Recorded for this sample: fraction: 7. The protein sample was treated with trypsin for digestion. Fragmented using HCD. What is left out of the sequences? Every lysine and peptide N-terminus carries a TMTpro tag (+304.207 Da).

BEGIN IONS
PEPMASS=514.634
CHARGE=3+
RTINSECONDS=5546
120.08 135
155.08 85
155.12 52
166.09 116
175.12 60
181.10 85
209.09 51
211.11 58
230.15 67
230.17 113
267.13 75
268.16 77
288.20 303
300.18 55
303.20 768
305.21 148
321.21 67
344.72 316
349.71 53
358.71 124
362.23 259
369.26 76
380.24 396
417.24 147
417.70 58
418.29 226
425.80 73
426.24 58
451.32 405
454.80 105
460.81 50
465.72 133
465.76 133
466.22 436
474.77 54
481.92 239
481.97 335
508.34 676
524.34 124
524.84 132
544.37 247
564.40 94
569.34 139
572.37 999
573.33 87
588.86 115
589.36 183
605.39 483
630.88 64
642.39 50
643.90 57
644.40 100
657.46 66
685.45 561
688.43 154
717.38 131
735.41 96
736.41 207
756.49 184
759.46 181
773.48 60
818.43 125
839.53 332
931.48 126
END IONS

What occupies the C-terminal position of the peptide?
Lysine, written K.

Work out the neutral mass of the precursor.
1540.880 Da, found by subtracting 1.00728 from the m/z and multiplying the difference by 3.

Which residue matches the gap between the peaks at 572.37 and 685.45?
Here the gap is 113.08, a match for leucine or isoleucine (L/I) with its residue mass of 113.08.

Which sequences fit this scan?
* GPILAT(+79.97)PGK (confident, 99%)

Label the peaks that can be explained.
y_1 451.32
y_2 508.34
y_3 605.39
y_3++ 303.20
b_1 362.23
b_3 572.37
b_4 685.45
b_5 756.49
y_4-H3PO4 688.43
y_4-H3PO4++ 344.72
y_5-H3PO4 759.46
y_5-H3PO4++ 380.24
b_6-H3PO4 839.53
a_3 544.37
a_4 657.46
parent-H3PO4+++ 481.97
int. PG 155.08
whole tag 305.21

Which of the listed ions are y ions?
y1, y2 and y3.

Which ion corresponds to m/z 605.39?
That's y_3 at m/z 605.39, in other words the last 3 residues (PGK), charge 1+.

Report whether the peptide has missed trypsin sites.
The peptide contains none.